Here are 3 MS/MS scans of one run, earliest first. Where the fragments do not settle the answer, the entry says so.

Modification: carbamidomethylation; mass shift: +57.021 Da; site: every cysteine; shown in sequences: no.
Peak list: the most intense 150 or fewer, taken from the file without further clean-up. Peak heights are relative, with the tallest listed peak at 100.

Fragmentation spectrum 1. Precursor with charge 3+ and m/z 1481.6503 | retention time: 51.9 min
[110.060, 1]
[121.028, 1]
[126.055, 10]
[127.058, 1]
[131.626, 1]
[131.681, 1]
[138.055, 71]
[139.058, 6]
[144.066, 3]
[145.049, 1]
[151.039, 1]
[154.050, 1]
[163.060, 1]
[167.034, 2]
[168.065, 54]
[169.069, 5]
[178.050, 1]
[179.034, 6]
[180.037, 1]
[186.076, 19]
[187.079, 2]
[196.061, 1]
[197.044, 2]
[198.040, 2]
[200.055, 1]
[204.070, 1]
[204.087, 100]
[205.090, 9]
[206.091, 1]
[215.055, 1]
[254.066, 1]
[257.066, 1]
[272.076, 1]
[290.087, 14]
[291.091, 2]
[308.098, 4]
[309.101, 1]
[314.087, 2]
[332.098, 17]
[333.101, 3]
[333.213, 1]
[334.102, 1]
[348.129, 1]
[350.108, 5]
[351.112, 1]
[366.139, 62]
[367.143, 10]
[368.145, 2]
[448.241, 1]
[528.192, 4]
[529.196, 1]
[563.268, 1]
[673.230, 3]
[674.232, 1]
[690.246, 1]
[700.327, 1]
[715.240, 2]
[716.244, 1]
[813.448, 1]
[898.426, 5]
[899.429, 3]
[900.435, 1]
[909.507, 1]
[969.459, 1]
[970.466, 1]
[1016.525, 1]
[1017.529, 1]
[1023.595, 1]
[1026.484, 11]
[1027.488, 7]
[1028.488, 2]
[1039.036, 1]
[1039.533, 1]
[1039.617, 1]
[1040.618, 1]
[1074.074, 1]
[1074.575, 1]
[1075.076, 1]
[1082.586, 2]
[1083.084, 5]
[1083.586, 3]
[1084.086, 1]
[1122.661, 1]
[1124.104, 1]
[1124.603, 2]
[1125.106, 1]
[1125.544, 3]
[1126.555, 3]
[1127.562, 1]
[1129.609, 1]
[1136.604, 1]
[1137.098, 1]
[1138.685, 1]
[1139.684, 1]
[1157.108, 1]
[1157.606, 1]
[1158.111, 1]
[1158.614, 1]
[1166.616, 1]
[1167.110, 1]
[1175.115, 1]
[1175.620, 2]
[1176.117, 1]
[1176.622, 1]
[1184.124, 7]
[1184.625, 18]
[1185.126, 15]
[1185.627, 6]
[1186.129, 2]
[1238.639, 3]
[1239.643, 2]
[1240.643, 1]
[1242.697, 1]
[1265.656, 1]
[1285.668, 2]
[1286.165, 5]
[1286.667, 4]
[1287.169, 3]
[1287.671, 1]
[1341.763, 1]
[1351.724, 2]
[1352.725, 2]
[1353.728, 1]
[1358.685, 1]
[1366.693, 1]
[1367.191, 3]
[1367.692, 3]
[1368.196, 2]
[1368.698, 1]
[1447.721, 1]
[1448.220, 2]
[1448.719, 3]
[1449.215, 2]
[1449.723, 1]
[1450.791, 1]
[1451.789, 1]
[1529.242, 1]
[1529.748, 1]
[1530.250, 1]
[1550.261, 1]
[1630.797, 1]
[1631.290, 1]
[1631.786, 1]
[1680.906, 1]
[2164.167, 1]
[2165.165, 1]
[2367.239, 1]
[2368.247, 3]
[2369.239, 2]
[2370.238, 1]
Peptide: VN[+2277.7888]GTLTQVLLVGAPTHDDVSK picked at isotope +1
Probability: 0.90
Matched intensity: 81% | Bond coverage: 6 of 20 | Protein's organism: Mus musculus
Matched peaks: 138.055: HexNAc fragment oxonium; 139.058: HexNAc fragment oxonium 13C; 144.066: HexNAc fragment oxonium; 168.065: HexNAc-2H2O oxonium; 169.069: HexNAc-2H2O oxonium 13C; 186.076: HexNAc-H2O oxonium; 187.079: HexNAc-H2O oxonium 13C; 204.087: HexNAc oxonium; 205.090: HexNAc oxonium 13C; 206.091: HexNAc oxonium 13C2; 290.087: NeuGc-H2O oxonium; 291.091: NeuGc-H2O oxonium 13C; 308.098: NeuGc oxonium; 309.101: NeuGc oxonium 13C; 366.139: HexHexNAc oxonium; 367.143: HexHexNAc oxonium 13C; 368.145: HexHexNAc oxonium 13C2; 528.192: Hex2HexNAc oxonium; 529.196: Hex2HexNAc oxonium 13C; 898.426: y8; 899.429: y8 13C; 900.435: y8 13C2; 969.459: y9; 970.466: y9 13C; 1026.484: y10; 1027.488: y10 13C; 1028.488: y10 13C2; 1039.617: b10; 1040.618: b10 13C; 1082.586: Y0²⁺; 1083.084: Y0²⁺ 13C; 1083.586: Y0²⁺ 13C2; 1084.086: Y0²⁺ 13C3; 1125.544: y11; 1126.555: y11 13C; 1127.562: y11 13C2; 1138.685: b11; 1139.684: b11 13C; 1184.124: Y1²⁺; 1184.625: Y1²⁺ 13C; 1185.126: Y1²⁺ 13C2; 1185.627: Y1²⁺ 13C3; 1238.639: y12; 1239.643: y12 13C; 1240.643: y12 13C2; 1285.668: Y2²⁺; 1286.165: Y2²⁺ 13C; 1286.667: Y2²⁺ 13C2; 1287.169: Y2²⁺ 13C3; 1351.724: y13; 1352.725: y13 13C; 1353.728: y13 13C2; 1366.693: Y3²⁺; 1367.191: Y3²⁺ 13C; 1367.692: Y3²⁺ 13C2; 1368.196: Y3²⁺ 13C3; 2367.239: Y1; 2368.247: Y1 13C; 2369.239: Y1 13C2; 2370.238: Y1 13C3

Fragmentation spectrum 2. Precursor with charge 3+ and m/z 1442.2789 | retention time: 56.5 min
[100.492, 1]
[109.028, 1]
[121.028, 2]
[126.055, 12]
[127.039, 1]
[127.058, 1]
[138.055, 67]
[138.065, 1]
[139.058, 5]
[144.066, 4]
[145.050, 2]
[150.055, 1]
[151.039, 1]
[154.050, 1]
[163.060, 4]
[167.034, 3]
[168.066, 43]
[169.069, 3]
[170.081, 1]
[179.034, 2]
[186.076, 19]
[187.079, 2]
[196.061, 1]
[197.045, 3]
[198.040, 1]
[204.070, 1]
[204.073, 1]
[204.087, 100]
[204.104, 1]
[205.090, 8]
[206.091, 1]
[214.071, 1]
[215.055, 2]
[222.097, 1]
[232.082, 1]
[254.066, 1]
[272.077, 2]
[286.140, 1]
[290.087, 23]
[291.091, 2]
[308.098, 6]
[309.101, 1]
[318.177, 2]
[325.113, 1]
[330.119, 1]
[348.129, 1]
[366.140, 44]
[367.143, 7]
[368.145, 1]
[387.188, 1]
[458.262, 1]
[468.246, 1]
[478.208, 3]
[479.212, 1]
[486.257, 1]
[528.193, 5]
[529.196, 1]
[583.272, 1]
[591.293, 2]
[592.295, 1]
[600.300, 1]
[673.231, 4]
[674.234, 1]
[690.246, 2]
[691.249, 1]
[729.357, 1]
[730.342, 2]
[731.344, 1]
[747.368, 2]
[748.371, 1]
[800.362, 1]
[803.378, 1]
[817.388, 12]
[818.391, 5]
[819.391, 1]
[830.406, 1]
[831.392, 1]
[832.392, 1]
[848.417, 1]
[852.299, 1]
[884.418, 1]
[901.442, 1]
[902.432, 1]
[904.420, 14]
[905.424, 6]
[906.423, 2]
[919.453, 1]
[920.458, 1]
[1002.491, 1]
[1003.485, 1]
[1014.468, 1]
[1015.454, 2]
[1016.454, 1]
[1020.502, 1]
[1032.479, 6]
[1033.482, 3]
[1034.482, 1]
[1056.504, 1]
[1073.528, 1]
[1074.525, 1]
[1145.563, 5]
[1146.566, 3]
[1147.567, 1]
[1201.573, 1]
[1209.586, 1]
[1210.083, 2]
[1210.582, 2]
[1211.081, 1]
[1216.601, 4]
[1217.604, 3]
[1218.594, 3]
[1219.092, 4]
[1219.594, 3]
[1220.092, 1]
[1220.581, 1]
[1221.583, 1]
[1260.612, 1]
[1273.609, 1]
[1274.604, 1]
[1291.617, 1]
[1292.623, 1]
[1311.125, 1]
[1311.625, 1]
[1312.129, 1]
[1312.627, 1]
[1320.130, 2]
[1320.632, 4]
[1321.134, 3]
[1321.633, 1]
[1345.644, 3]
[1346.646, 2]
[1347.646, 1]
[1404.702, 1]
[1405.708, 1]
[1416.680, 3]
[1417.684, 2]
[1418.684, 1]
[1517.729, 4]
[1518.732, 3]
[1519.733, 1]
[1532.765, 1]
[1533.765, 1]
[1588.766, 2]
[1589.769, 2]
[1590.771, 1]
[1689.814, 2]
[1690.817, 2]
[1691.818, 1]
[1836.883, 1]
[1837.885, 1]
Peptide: SLGEVN[+1888.6454]FTATAEALQSPELCGNK
Probability: 0.90
Matched intensity: 85% | Bond coverage: 14 of 22 | Protein's organism: Mus musculus
Matched peaks: 138.055: HexNAc fragment oxonium; 139.058: HexNAc fragment oxonium 13C; 144.066: HexNAc fragment oxonium; 168.066: HexNAc-2H2O oxonium; 169.069: HexNAc-2H2O oxonium 13C; 186.076: HexNAc-H2O oxonium; 187.079: HexNAc-H2O oxonium 13C; 204.087: HexNAc oxonium; 205.090: HexNAc oxonium 13C; 206.091: HexNAc oxonium 13C2; 286.140: GEV internal; 290.087: NeuGc-H2O oxonium; 291.091: NeuGc-H2O oxonium 13C; 308.098: NeuGc oxonium; 309.101: NeuGc oxonium 13C; 318.177: y3; 366.140: HexHexNAc oxonium; 367.143: HexHexNAc oxonium 13C; 368.145: HexHexNAc oxonium 13C2; 387.188: b4; 478.208: y4; 479.212: y4 13C; 528.193: Hex2HexNAc oxonium; 529.196: Hex2HexNAc oxonium 13C; 583.272: b6-NH3; 591.293: y5; 592.295: y5 13C; 730.342: b7-NH3; 731.344: b7-NH3 13C; 747.368: b7; 748.371: b7 13C; 817.388: y7; 818.391: y7 13C; 819.391: y7 13C2; 831.392: b8-NH3; 832.392: b8-NH3 13C; 904.420: y8; 905.424: y8 13C; 906.423: y8 13C2; 919.453: b9; 920.458: b9 13C; 1015.454: y9-NH3; 1016.454: y9-NH3 13C; 1032.479: y9; 1033.482: y9 13C; 1034.482: y9 13C2; 1145.563: y10; 1146.566: y10 13C; 1147.567: y10 13C2; 1216.601: y11; 1217.604: y11 13C; 1218.594: Y0²⁺; 1219.092: Y0²⁺ 13C; 1219.594: Y0²⁺ 13C2; 1220.092: Y0²⁺ 13C3; 1320.130: Y1²⁺; 1320.632: Y1²⁺ 13C; 1321.134: Y1²⁺ 13C2; 1321.633: Y1²⁺ 13C3; 1345.644: y12; 1346.646: y12 13C; 1347.646: y12 13C2; 1416.680: y13; 1417.684: y13 13C; 1418.684: y13 13C2; 1517.729: y14; 1518.732: y14 13C; 1519.733: y14 13C2; 1588.766: y15; 1589.769: y15 13C; 1590.771: y15 13C2; 1689.814: y16; 1690.817: y16 13C; 1691.818: y16 13C2

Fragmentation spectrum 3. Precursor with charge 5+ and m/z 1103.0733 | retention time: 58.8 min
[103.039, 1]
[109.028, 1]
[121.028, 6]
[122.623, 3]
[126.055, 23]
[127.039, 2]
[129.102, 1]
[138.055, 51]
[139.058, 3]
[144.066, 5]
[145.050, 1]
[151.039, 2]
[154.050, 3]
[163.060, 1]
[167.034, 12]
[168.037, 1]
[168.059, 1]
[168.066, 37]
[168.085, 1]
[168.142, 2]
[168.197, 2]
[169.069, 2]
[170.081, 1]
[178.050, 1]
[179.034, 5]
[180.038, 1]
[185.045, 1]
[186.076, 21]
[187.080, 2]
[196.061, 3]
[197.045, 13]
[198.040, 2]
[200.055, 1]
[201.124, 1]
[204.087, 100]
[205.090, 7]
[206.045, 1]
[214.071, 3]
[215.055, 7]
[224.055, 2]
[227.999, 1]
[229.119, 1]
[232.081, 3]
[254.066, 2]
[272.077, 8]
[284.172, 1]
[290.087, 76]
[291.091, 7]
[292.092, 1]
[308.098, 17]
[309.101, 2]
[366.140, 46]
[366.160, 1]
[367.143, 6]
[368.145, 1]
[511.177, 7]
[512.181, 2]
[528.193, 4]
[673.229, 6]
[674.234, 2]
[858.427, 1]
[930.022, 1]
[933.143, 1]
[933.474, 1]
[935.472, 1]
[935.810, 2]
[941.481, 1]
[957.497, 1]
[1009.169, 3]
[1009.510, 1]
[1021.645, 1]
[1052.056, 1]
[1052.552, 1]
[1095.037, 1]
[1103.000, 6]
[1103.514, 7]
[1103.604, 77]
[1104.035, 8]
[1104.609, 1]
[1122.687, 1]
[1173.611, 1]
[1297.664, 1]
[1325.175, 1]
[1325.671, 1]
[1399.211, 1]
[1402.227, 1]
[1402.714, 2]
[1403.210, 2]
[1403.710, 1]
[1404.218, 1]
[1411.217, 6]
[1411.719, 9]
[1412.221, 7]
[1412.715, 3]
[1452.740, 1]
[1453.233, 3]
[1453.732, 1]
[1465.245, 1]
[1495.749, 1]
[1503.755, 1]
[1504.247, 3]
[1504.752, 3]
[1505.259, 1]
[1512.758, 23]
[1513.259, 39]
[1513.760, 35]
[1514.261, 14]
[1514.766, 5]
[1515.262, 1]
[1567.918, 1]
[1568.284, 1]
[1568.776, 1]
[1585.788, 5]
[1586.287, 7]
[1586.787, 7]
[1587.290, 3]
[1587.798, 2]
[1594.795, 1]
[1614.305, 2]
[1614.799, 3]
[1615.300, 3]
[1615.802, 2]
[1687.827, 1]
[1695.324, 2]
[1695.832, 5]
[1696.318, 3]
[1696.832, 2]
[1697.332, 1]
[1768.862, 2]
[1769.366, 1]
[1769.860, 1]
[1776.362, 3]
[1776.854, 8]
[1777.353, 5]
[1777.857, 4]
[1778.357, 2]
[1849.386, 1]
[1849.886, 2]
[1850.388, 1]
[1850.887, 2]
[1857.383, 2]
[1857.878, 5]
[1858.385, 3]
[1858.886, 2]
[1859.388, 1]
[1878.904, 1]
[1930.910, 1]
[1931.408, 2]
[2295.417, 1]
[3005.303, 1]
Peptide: unassigned

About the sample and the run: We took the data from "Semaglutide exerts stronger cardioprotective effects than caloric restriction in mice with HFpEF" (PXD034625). Organism(s): Mus musculus. Aged female mice were fed a high-fat diet with angiotensin II infusion to model HFpEF, then treated with semaglutide, vehicle or pair feeding, and compared with chow controls. Left ventricle and plasma proteomes were measured. Experimental condition: material: blood plasma. enzyme=trypsin. Acquired with HCD fragmentation.